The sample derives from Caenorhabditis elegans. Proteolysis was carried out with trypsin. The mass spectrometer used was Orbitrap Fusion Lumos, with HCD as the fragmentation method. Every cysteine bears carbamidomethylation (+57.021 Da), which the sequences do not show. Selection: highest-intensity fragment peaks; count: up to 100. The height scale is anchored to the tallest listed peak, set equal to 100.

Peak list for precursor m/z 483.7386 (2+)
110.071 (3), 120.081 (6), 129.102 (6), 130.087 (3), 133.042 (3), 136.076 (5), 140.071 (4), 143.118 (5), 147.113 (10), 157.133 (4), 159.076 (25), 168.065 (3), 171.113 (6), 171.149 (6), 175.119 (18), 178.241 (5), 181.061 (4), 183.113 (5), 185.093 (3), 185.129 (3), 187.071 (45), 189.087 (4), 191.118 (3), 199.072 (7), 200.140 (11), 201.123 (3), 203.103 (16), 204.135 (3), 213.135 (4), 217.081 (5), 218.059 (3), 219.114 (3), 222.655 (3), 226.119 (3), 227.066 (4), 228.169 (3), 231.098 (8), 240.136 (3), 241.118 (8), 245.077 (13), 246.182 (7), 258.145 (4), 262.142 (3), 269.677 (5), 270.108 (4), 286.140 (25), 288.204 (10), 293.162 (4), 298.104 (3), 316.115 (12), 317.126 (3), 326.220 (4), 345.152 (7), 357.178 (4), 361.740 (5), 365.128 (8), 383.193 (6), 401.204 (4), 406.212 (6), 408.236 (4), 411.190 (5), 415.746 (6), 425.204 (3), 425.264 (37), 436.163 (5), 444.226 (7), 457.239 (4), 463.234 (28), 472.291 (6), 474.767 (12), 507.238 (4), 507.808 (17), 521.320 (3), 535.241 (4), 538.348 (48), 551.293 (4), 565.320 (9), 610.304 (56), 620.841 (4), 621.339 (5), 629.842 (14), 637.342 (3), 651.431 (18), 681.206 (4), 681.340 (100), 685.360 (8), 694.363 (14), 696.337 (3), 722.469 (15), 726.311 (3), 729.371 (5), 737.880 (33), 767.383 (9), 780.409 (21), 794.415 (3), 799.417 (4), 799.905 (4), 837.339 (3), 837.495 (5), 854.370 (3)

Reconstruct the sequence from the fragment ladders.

The neutral mass of the precursor (m/z 483.7386, 2+) is 965.463 Da.

Reading from the C-terminal end, the y series starts at water plus a proton (19.018):
y1 147.113: +128.095 = K
y2 246.182: +99.069 = V
y3 406.212: +160.030 = C(+57.02)
y4 463.234: +57.022 = G
y5 610.304: +147.070 = F
y6 681.340: +71.036 = A
y7 780.409: +99.069 = V
Beyond the last y ion, up to the whole peptide (MH+): 186.06 = a mass that would fit W, or A + D, or E + G

b series, N-terminal residue first, counted from a proton (1.007):
b ion 187.071: +186.064 = a mass that would fit W, or A + D, or E + G
b ion 286.140: +99.069 = V
b ion 357.178: +71.038 = A

So far the sequence reads (186.064 Da)VAFGCVK, with masses in place of the unread parts.

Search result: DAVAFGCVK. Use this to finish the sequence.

DA weighs 186.064, for the gap of 186.064.
Its calculated mass is 965.464 Da, and the precursor gives 965.463.

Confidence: confident, 99%
Peak annotations: 147.113 [y1], 246.182 [y2], 406.212 [y3], 463.234 [y4], 610.304 [y5], 681.340 [y6], 780.409 [y7], 187.071 [b2], 286.140 [b3], 357.178 [b4], 129.102 [y1-H2O], 130.087 [y1-NH3], 228.169 [y2-H2O], 159.076 [a2], 258.145 [a3], 317.126 [int(GCV)], 365.128 [int(FGC)], 436.163 [int(AFGC)], 120.081 [immonium F], 133.042 [immonium C(cam)]
Another precursor seems to contribute: EDALLHLR, 2+, precursor 483.77. Ions: 175.119 [y1], 245.077 [b2], 288.204 [y2], 316.115 [b3], 425.264 [y3], 538.348 [y4], 651.431 [y5], 722.469 [y6], 837.495 [y7]